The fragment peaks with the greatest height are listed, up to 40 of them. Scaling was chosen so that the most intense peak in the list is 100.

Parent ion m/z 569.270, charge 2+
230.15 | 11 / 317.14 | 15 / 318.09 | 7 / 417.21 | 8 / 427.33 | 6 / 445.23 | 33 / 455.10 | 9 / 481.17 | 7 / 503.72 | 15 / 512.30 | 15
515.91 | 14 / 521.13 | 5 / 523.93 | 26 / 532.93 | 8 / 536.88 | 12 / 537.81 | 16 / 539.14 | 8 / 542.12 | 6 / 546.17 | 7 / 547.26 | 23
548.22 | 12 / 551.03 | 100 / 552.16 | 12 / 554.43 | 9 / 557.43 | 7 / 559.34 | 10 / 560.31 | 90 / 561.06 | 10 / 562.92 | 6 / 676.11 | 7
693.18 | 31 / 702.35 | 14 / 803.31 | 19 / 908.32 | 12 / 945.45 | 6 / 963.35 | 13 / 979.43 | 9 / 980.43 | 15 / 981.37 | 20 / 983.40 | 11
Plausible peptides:
  (+229.16)-SQPC(+57.02)TC(+57.02)R (prob. 0.99)
Explained intensity: 38% | Measured neutral mass: 1136.525 Da | Order not fixed by the main ion series: none
Marked peaks: 693.18 [y5], 317.14 [b1 +(+229.16)-S], 445.23 [b2 +Q], 542.12 [b3 +P], 702.35 [b4 +C(+57.02)], 803.31 [b5 +T], 963.35 [b6 +C(+57.02)], 676.11 [y5-NH3], 427.33 [b2-H2O], 945.45 [b6-H2O], 417.21 [a2], 560.31 [p-H2O++]

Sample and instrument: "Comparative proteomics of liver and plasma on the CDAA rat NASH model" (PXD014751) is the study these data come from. Sample organism: Rattus norvegicus. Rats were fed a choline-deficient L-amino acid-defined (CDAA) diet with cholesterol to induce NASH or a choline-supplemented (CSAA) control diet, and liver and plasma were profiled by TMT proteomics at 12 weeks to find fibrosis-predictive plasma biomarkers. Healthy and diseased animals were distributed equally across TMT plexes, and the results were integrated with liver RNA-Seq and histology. The sample: strain: Han Wistar (RjHan:WI); time: 12 weeks on diet; diet: CDAA and CSAA animals mixed in one TMT plex. Proteolysis: trypsin. These are CID spectra acquired on Orbitrap Fusion Lumos. Fragment masses are of low resolution, good to about 0.5 m/z.